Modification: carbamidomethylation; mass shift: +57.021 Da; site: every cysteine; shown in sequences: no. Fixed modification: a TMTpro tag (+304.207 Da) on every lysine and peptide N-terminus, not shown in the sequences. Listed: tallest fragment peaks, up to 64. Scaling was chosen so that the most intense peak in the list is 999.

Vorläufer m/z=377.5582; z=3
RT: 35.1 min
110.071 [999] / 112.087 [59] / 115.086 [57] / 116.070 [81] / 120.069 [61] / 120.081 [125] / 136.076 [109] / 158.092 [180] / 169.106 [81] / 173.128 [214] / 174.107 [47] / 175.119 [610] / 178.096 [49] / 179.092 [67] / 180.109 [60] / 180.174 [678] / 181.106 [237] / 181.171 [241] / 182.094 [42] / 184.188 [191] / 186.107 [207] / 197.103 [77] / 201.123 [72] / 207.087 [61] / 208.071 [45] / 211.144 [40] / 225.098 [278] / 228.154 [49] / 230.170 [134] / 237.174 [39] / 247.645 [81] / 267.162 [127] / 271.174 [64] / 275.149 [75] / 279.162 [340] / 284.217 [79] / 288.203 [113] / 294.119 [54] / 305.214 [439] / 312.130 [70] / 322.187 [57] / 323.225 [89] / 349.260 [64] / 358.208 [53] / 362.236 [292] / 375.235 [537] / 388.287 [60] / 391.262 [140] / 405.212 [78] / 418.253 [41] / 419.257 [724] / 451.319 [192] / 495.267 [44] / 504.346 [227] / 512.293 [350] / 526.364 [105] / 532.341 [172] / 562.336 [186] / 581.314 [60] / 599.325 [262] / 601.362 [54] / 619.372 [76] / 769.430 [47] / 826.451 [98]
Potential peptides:
1. GGLSHSLR - 99%
Modified residues: only the fixed ones; Monoisotopic mass: 1129.6528 Da; Bond coverage: 7 of 7; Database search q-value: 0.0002; Source protein: TBC1 domain family member 15 (Tbc1d15, Q9CXF4); Species: Mus musculus; Neutral mass: 1129.653 Da; Order not fixed by the main ion series: none
Assigned peaks: y1 = 175.12; y2 = 288.20; y3 = 375.24; y4 = 512.29; y5 = 599.33; y7 = 769.43; b1 = 362.24; b2 = 419.26; b3 = 532.34; b4 = 619.37; y1-NH3 = 158.09; y2-NH3 = 271.17; y3-NH3 = 358.21; y4-NH3 = 495.27; y4-H2O 2+ = 247.65; y5-H2O = 581.31; b4-H2O = 601.36; a2 = 391.26; a3 = 504.35; internal-LS-CO = 173.13; internal-SH-CO = 197.10; internal-LS = 201.12; internal-SH-H2O = 207.09; internal-SH = 225.10; internal-SHS-H2O = 294.12; internal-SHS = 312.13; immonium H = 110.07; immonium R-NH3 = 112.09; whole tag = 305.21

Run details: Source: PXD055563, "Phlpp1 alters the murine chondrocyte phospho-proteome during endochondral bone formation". Sample organism: Mus musculus. Conditions of this sample: material: chondrocytes; extract: total protein (unenriched); fraction: 03. Cleaved with trypsin. The mass spectrometer was Orbitrap Fusion Lumos.